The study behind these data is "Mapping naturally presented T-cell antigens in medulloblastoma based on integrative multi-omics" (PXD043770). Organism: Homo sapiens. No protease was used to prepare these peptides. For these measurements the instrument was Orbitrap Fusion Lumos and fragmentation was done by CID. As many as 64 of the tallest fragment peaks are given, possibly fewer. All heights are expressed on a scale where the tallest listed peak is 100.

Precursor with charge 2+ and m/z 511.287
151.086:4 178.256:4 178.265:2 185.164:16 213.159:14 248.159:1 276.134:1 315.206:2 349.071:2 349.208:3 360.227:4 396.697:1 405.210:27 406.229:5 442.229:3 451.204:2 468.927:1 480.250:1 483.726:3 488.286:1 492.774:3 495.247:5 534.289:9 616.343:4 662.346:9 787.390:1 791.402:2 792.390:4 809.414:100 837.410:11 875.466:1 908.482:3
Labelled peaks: [(248.159, "y2"), (349.208, "y3"), (406.229, "y4"), (534.289, "y5"), (662.346, "y6"), (809.414, "y7"), (405.210, "y7 2+"), (908.482, "y8"), (213.159, "b2"), (360.227, "b3"), (488.286, "b4"), (616.343, "b5"), (875.466, "b8"), (791.402, "y7-H2O"), (792.390, "y7-NH3"), (396.697, "y7-NH3 2+"), (185.164, "a2"), (276.134, "int(FQ)")]
Call: IVFQQGTTK
Confidence: secure
Molecular formula: C46H76N12O14
Monoisotopic mass: 1020.5604 Da
Share of listed intensity explained: 83%
Bond coverage: 8 of 8
Protein's organism: Homo sapiens
Residues whose order the peaks leave open: none